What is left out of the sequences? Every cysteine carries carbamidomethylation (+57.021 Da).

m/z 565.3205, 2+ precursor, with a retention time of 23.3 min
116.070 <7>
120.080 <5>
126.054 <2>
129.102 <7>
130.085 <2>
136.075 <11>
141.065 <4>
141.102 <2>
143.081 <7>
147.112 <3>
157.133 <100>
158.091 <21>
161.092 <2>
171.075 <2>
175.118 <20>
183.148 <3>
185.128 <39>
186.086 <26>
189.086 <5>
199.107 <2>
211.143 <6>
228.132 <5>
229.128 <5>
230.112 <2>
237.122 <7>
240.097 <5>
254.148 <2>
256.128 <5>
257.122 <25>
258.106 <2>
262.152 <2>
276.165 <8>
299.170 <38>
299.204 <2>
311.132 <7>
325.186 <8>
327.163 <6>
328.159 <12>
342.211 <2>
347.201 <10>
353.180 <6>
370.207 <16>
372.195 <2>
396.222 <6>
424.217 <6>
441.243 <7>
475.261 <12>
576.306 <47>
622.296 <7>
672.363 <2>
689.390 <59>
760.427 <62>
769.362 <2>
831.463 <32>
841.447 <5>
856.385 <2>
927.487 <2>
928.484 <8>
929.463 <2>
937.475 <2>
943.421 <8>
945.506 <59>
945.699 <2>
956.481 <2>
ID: AINAALTQATR 99%
Modified residues: none
Molecular formula: C47H84N16O16
Mass error: +1.2 ppm
Matched intensity: 79%
Labelled peaks:
* 175.118 = y1
* 276.165 = y2
* 347.201 = y3
* 475.261 = y4
* 576.306 = y5
* 689.390 = y6
* 760.427 = y7
* 831.463 = y8
* 945.506 = y9
* 185.128 = b2
* 299.170 = b3
* 370.207 = b4
* 441.243 = b5
* 158.091 = y1-17
* 672.363 = y6-17
* 927.487 = y9-18
* 928.484 = y9-17
* 353.180 = b4-17
* 424.217 = b5-17
* 157.133 = a2
* 342.211 = a4
* 143.081 = int AA
* 186.086 = int NA
* 228.132 = int IN
* 230.112 = int TQ
* 257.122 = int NAA

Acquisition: Source organism: Homo sapiens. Peptides were fragmented with HCD.